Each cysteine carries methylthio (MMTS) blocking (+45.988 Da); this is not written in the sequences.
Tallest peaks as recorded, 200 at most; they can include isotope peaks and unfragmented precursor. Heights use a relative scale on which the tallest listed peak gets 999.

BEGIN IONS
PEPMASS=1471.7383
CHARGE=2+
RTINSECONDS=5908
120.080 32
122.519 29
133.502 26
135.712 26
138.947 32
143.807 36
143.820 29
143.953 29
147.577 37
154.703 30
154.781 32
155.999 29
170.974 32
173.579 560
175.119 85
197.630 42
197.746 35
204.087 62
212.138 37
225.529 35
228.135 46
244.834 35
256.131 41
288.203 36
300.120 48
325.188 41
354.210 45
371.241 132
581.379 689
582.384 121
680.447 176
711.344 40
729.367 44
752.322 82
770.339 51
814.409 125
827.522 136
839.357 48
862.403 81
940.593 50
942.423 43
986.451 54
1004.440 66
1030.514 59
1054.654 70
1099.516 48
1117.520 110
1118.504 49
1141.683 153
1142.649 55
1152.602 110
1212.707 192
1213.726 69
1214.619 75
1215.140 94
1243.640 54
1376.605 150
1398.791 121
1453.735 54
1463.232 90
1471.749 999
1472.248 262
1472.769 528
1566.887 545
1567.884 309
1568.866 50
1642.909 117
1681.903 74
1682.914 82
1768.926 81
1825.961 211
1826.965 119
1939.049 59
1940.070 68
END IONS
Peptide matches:
* APSDSGPGTSFLGSDPAWASNLFVPLPVR - 99%
Modified residues: none
Monoisotopic mass: 2941.4610 Da
Precursor mass error: +0.3 ppm
Share of listed intensity explained: 66%
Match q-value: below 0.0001
Organism: Mus musculus
Observed mass: 2941.462 Da
Order taken from the database: A1-S3, D4-G6, P7-T9, S10-F11, P16-A17, P25-L26, P27-V28
Peak annotations: 120.080 imm F | 175.119 y(1) | 228.135 a(3) | 256.131 b(3) | 300.120 internal-PSD | 354.210 y(3)-NH3 | 371.241 y(3) | 581.379 y(5) | 582.384 y(5) 13C | 680.447 y(6) | 752.322 b(9)-H2O | 770.339 b(9) | 827.522 y(7) | 839.357 b(10)-H2O | 940.593 y(8) | 1004.440 b(11) | 1054.654 y(9) | 1099.516 b(12)-H2O | 1117.520 b(12) | 1141.683 y(10) | 1212.707 y(11) | 1214.619 y(23)^2+ | 1376.605 b(15) | 1398.791 y(12) | 1463.232 p-NH3^2+ | 1471.749 p^2+ | 1472.248 p^2+ 13C | 1566.887 y(14) | 1567.884 y(14) 13C | 1681.903 y(15) | 1682.914 y(15) 13C | 1768.926 y(16) | 1825.961 y(17) | 1826.965 y(17) 13C | 1939.049 y(18)

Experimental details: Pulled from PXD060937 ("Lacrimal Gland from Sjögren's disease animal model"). The sample is from Mus musculus. Conditions of this sample: material: lacrimal gland; strain: NOR/LtJ (NOD-derived); health: Sjögren's disease model (dry eye); time: 38 weeks of age; extract: urea lysate, S-Trap tryptic digest. Digestion was done with trypsin. MS2 spectra: HCD, acquired on Orbitrap Fusion ETD.